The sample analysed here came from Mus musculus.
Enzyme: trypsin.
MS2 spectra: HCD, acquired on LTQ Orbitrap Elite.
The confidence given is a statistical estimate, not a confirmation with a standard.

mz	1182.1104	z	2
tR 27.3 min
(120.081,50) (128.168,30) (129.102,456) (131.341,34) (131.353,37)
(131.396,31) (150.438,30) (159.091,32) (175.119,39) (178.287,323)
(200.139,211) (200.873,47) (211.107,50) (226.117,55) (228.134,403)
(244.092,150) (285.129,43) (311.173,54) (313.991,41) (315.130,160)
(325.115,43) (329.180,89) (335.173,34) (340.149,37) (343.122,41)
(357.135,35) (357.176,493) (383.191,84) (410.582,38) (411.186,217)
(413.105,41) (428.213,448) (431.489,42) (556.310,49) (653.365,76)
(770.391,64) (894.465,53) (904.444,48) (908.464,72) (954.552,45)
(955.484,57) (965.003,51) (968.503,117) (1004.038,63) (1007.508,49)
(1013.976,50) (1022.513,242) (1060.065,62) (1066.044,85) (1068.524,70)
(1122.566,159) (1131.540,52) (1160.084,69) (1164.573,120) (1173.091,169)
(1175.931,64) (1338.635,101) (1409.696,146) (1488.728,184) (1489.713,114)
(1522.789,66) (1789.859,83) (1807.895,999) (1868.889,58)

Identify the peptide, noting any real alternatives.
LNEAKPSTIATSMRDSLIDSLT, very high, 99%

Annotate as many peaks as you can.
y17+	1807.895
b3+	357.176
b4+	428.213
b2+	228.134
b19++	1022.513
b4-NH3+	411.186
a2+	200.139
p-H2O++	1173.091
int NEA	315.130
b21++	1122.566
int NE	244.092
y13+	1409.696
y18++	968.503
y12+	1338.635
a3+	329.180
b20++	1066.044
b6+	653.365
b17++	908.464
y14+	1522.789
y19++	1004.038
b18++	965.003
b2-NH3+	211.107
b5+	556.310
y17++	904.444
b3-NH3+	340.149

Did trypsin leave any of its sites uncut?
No cut occurred after R14, so the count is 1.

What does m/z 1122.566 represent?
What appears at m/z 1122.566 is b21++, namely the first 21 residues (LNEAKPSTIATSMRDSLIDSL), charge 2+.

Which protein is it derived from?
Eukaryotic translation initiation factor 6 (Eif6, O55135), residues 224 to 245.

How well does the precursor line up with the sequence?
Theoretical m/z 1182.1098; mass error +0.5 ppm.